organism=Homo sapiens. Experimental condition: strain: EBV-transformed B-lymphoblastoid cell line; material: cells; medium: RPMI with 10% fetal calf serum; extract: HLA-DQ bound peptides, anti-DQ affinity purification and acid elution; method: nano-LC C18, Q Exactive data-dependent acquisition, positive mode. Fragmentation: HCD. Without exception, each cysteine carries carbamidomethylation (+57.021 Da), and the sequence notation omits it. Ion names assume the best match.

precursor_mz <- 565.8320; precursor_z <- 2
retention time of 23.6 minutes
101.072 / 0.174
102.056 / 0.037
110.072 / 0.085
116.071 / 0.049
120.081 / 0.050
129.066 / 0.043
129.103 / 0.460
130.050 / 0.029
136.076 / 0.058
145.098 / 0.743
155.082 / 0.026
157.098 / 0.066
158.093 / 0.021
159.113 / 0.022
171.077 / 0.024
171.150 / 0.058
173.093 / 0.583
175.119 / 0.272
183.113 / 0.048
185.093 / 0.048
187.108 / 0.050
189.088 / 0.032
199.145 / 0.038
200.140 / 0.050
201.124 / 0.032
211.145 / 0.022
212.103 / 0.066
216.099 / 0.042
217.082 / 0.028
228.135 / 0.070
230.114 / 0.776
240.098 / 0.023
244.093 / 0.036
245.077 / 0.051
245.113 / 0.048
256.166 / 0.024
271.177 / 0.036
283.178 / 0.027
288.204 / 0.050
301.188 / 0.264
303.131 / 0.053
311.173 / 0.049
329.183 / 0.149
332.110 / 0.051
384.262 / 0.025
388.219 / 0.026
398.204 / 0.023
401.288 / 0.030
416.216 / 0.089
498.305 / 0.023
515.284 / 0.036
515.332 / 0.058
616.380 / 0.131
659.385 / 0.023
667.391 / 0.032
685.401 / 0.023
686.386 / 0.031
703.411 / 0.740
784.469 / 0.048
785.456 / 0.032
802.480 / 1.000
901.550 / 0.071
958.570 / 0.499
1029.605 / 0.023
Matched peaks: 175.119 = y1 +R | 288.204 = y2 +I | 401.288 = y3 +L | 515.332 = y4 +N | 616.380 = y5 +T | 703.411 = y6 +S | 802.480 = y7 +V | 901.550 = y8 +V | 958.570 = y9 +G | 1029.605 = y10 +A | 173.093 = b2 +TA | 230.114 = b3 +G | 329.183 = b4 +V | 515.284 = b6 +VS | 158.093 = y1-NH3 | 271.177 = y2-NH3 | 384.262 = y3-NH3 | 498.305 = y4-NH3 | 685.401 = y6-H2O | 686.386 = y6-NH3 | 784.469 = y7-H2O | 785.456 = y7-NH3 | 155.082 = b2-H2O | 212.103 = b3-H2O | 311.173 = b4-H2O | 145.098 = a2 | 301.188 = a4 | 101.072 = int AG-CO | 129.066 = int AG | 129.103 = int GV-CO | 157.098 = int GV | 159.113 = int VS-CO | 171.077 = int ST-H2O | 171.150 = int VV-CO | 187.108 = int VS | 189.088 = int ST | 199.145 = int VV | 200.140 = int NL-CO | 216.099 = int TN | 228.135 = int NL | 256.166 = int GVV | 303.131 = int STN | 416.216 = int STNL
Peptide matches:
1. TAGVVSTNLIR: 99%
Error: +3.5 ppm; Explained intensity: 90%; Backbone bonds with an ion: 10 of 10; Protein: HLA class II histocompatibility antigen, DP beta 1 chain (HLA-DPB1, P04440); Neutral mass: 1129.649 Da; Order taken from the database: none